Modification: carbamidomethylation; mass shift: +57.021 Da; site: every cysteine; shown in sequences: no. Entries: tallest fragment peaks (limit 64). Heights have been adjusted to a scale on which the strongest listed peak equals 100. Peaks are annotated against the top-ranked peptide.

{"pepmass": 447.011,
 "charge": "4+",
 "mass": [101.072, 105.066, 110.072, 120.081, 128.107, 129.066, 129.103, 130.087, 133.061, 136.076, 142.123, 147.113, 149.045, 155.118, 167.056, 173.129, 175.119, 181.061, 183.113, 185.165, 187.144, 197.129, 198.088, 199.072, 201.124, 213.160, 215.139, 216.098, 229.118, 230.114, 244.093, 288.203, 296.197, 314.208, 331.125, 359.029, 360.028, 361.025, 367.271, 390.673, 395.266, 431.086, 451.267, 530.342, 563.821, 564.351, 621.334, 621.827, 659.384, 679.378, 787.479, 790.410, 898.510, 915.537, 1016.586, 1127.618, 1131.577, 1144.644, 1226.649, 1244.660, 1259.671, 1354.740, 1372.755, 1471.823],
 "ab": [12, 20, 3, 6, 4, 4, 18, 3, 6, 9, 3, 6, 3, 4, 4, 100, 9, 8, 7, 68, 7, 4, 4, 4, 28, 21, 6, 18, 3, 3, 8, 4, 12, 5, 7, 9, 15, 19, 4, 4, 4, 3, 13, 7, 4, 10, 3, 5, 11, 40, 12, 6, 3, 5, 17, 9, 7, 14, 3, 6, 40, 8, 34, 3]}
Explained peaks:
mz,ion
147.113,y1
530.342,y4
659.384,y5
787.479,y6
915.537,y7
1016.586,y8
1144.644,y9
1259.671,y10
1372.755,y11
1471.823,y12
213.160,b2
314.208,b3
129.103,y1-H2O
130.087,y1-NH3
898.510,y7-NH3
1127.618,y9-NH3
621.334,y10-H2O++
621.827,y10-NH3++
1354.740,y11-H2O
296.197,b3-H2O
395.266,b4-H2O
185.165,a2
101.072,imm. Q
What it could be:
1. VLTVIN(deam)QTQKENLRK	very likely
Formula: C77H137N23O25; Calculated mass: 1784.0156 Da; Intensity explained: 43%; Backbone bonds with an ion: 11 of 14; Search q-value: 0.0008; Source protein: Large ribosomal subunit protein uL29 (Rpl35, Q6ZWV7); Residues: 57-71; Precursor neutral mass: 1784.015 Da; Residues the ladder does not order: V1-L2, N12-R14

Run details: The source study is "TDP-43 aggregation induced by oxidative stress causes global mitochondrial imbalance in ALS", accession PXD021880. This one is from Mus musculus. The digest was prepared with trypsin. Instrument | Q Exactive HF. Fragment m/z values are singly charged equivalents where a charge could be assigned, and as recorded otherwise.